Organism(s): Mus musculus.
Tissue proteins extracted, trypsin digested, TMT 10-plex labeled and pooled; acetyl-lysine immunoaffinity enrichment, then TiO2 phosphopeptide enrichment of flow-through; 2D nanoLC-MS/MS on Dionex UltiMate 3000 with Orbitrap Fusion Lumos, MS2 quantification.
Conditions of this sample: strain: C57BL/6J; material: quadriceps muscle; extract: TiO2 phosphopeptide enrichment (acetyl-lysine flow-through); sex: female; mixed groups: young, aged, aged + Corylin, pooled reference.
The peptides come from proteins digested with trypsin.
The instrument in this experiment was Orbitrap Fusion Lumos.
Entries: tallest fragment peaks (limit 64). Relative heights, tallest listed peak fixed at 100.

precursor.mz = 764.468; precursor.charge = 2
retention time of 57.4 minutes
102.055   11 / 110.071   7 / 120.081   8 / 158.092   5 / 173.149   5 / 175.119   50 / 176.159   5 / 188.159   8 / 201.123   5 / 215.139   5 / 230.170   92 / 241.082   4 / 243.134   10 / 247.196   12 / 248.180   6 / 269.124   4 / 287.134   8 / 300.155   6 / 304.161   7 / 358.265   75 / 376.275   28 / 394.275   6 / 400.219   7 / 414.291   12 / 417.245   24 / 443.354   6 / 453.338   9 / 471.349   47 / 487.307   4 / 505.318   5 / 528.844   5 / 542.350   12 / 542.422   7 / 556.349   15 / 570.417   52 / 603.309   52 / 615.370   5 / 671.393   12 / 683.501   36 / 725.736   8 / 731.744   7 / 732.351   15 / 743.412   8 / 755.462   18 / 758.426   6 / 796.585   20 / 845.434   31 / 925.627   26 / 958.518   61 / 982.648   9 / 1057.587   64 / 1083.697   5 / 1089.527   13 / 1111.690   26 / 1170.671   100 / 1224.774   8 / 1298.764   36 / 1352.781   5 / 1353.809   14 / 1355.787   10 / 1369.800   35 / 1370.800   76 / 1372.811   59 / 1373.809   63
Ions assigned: 175.12 y1 +R; 304.16 y2 +E; 417.25 y3 +L; 603.31 y5 +GE; 732.35 y6 +E; 845.43 y7 +L; 958.52 y8 +I; 1057.59 y9 +V; 1170.67 y10 +L; 471.35 b2 +K[+229.1629]L; 570.42 b3 +V; 683.50 b4 +I; 796.59 b5 +L; 925.63 b6 +E; 982.65 b7 +G; 1111.69 b8 +E; 556.35 b8 2+; 1224.77 b9 +L; 1353.81 b10 +E; 158.09 y1-NH3; 287.13 y2-NH3; 400.22 y3-NH3; 453.34 b2-H2O; 443.35 a2; 542.42 a3; 1083.70 a8; 755.46 prec-H2O 2+; 215.14 internal-LE-CO; 243.13 internal-LE; 300.16 internal-LEG; 102.06 E immonium; 230.17 intact tag
Possible sequences:
* K[+229.1629]LVILEGELER - medium, 70%
* [+229.1629]-KLVILEGELER - very low, 25%
Positional isomers that this scan does not fully resolve.
Species: Mus musculus; Observed mass: 1526.921 Da